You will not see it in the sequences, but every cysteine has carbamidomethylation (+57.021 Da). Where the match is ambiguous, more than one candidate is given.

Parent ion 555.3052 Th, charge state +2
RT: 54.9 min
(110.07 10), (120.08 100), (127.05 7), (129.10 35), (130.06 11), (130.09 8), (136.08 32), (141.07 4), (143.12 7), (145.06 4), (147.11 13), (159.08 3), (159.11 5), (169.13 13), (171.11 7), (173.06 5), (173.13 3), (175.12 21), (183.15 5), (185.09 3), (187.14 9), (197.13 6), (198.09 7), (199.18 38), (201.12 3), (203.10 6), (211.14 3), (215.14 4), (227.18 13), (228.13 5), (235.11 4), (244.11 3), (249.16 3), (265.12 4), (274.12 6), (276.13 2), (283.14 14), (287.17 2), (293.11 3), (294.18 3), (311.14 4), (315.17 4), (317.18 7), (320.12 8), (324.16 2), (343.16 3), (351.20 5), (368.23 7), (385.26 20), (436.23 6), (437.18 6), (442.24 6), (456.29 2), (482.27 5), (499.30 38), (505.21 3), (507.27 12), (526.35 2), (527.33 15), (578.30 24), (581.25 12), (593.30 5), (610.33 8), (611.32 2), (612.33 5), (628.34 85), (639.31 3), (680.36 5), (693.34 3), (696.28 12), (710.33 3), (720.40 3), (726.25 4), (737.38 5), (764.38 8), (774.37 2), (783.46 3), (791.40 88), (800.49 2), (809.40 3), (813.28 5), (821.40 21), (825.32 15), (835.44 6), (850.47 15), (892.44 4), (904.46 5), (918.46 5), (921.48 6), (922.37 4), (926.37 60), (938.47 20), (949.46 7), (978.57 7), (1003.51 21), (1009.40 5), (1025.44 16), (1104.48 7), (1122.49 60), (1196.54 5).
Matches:
* MKLDNLTFK (0.90)
Observed mass: 1108.596 Da; Residues the ladder does not order: D4-T7
Ions assigned: 120.08 = F immonium, 129.10 = y1-H2O, 130.09 = y1-NH3, 147.11 = y1, 294.18 = y2, 737.38 = y6, 850.47 = y7, 978.57 = y8

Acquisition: Proteins were cut into peptides with trypsin. Recorded on Orbitrap Exploris 480.